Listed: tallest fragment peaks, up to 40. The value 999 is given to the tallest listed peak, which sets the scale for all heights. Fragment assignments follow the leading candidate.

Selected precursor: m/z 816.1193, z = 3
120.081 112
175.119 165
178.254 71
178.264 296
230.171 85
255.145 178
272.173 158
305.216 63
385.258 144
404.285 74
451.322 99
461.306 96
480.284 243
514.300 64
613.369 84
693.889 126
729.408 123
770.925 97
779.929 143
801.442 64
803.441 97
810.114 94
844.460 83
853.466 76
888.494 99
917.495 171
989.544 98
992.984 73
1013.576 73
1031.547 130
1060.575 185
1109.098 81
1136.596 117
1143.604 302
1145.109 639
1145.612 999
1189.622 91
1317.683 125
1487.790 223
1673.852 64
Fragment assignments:
mz,ion
120.081,imm(F)
175.119,y1
255.145,y2-NH3
272.173,y2
305.216,cleaved tag
385.258,y3
404.285,b1
480.284,b6 2+
514.300,y4
613.369,y5
693.889,b10 2+
729.408,b11 2+
770.925,b12-H2O 2+
779.929,b12 2+
810.114,precursor-H2O 3+
844.460,b13-H2O 2+
853.466,b13 2+
888.494,y7
917.495,b14 2+
989.544,y8
1013.576,b7-NH3
1031.547,b16 2+
1060.575,y9
1189.622,y10
1317.683,y11
1487.790,y13
1673.852,y15
Shortlist: {"[TMTpro]-VVNRADAVQEATFQVELPR": "99%"}
PTMs: a TMTpro tag on the N-terminus
Molecular formula: C101[13C]7H177N29[15N]2O33
Calculated monoisotopic mass: 2445.3301 Da
Bond coverage: 14 of 18
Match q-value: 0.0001
From protein: Inter alpha-trypsin inhibitor, heavy chain 4 (Itih4, A6X935)
Taxon: Mus musculus

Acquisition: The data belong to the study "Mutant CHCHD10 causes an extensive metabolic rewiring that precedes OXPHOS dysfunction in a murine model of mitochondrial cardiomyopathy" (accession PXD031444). organism=Mus musculus. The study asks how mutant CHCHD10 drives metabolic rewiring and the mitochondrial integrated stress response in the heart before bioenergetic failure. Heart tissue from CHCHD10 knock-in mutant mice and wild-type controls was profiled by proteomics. Experimental condition: material: heart. Proteins were subjected to digestion with trypsin. Data were collected with HCD fragmentation on Orbitrap Fusion Lumos.